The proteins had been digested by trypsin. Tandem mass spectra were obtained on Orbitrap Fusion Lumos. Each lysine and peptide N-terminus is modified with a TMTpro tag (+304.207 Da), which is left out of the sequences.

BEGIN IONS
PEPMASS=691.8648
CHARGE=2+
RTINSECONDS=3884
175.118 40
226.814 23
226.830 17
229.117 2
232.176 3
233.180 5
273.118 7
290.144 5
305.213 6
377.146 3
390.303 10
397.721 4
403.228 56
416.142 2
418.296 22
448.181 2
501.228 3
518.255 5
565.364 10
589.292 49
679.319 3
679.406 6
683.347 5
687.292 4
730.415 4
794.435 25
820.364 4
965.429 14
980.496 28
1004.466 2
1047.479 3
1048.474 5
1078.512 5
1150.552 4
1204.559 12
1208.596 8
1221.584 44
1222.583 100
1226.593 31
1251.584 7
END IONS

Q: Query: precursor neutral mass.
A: Computed: 1381.715 Da. Method: (m/z − 1.00728) × 2.

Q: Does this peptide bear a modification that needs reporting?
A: None to report.

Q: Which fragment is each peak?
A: 403.23 (y3), 589.29 (y5), 175.12 (y1), 980.50 (b6), 794.44 (b4), 418.30 (b1), 965.43 (y8), 565.36 (b2), 390.30 (a1), 1208.60 (b8), 273.12 (y2-NH3), 679.41 (b3), 305.21 (tag ion), 518.26 (y4), 683.35 (parent-NH3 2+), 290.14 (y2), 687.29 (y6-NH3), 501.23 (y4-NH3), 377.15 (int. FND), 416.14 (int. NDAD), 229.12 (int. DI), 448.18 (int. FNDA)

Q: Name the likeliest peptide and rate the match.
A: LFNDADIDR
Probability correct: 99%

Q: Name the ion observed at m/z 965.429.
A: The ion y8 accounts for m/z 965.429: the last 8 residues (FNDADIDR), charge 1+.

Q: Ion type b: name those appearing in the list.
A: b1, b2, b3, b4, b6 and b8.

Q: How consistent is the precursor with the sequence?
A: Against the calculated m/z of 691.8654, the error is -0.9 ppm.

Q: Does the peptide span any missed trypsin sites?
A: No missed cleavages.